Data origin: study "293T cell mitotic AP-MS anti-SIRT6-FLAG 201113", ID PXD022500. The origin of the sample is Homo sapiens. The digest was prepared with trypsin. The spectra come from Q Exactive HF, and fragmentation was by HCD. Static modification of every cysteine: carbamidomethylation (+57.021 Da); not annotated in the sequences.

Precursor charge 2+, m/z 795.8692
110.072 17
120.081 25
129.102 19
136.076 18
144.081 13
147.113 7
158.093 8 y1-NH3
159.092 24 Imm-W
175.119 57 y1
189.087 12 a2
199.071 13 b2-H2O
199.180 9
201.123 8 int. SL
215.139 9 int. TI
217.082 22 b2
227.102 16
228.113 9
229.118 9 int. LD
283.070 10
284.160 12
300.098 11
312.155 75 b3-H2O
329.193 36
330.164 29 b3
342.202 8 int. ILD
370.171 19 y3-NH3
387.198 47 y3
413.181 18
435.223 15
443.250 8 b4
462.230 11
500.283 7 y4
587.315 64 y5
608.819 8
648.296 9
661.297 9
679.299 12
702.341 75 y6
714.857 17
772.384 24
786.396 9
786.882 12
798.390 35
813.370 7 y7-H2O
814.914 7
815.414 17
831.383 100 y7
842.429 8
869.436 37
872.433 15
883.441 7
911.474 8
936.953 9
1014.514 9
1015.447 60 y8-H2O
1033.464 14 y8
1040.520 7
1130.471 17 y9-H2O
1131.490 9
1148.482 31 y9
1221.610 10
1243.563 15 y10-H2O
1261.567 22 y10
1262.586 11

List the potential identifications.
1. DTILDW[Oxidation]EDSLPDR: very likely